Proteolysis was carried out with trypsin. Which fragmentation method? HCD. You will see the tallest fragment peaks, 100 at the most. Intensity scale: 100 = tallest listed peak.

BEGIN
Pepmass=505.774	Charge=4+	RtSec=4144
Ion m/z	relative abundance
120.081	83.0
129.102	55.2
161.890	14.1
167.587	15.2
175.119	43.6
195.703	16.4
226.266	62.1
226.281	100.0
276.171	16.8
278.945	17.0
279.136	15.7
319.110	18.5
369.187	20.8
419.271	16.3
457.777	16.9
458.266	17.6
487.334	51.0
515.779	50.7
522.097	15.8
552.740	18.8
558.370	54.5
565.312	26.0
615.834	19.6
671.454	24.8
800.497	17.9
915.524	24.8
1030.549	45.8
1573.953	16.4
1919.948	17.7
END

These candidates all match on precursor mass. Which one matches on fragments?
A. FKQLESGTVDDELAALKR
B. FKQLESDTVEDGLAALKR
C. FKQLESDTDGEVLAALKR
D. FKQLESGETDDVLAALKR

Answer A: FKQLESGTVDDELAALKR. The matched b and y ions number 12 for A, 5 for B, 5 for C and 6 for D.

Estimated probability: 99%
Annotated peaks:
m/z 120.081: F immonium
m/z 175.119: y_1+
m/z 276.171: b_2+
m/z 458.266: y_8++
m/z 487.334: y_4+
m/z 515.779: y_9++
m/z 558.370: y_5+
m/z 565.312: y_10++
m/z 615.834: y_11++
m/z 671.454: y_6+
m/z 800.497: y_7+
m/z 915.524: y_8+
m/z 1030.549: y_9+